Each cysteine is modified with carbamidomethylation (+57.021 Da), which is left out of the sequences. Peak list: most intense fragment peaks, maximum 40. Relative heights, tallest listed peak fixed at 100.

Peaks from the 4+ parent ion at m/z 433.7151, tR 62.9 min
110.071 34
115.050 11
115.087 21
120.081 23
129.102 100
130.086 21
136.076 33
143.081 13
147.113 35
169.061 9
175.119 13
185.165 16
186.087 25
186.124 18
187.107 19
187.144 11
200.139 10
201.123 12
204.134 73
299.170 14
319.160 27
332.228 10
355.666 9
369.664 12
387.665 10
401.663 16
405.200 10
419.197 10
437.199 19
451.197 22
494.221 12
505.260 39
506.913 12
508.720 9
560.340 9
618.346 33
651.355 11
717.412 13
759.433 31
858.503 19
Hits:
* GGVGM(+15.99)HHWHVISVN(+0.98)GK (confidence 0.75)
* GGVGMHHW(+15.99)HVISVN(+0.98)GK (confidence 0.10)
The site of the modification is ambiguous.
Precursor neutral mass: 1730.831 Da
What each peak is for the first candidate: H immonium 110.071, b2+ 115.050, y1-H2O+ 129.102, y1-NH3+ 130.086, y1+ 147.113, a3+ 186.124, y2-NH3+ 187.107, y2+ 204.134, y3+ 319.160, y14++++ 405.200, y5+ 505.260, y13+++ 506.913, y6+ 618.346, y7+ 717.412

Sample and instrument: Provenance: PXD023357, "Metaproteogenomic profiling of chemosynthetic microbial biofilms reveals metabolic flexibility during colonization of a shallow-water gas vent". Sample details: organism: microbial mat metagenome (Epsilon- and Gammaproteobacteria); material: filamentous microbial biofilm; setting: shallow-water marine gas vent, about 3 m depth; extract: total protein, Laemmli buffer and urea, in-gel trypsin digest; method: label-free nanoLC-MS/MS, C18, Q Exactive HF, data-dependent acquisition. Protein digestion was performed with trypsin.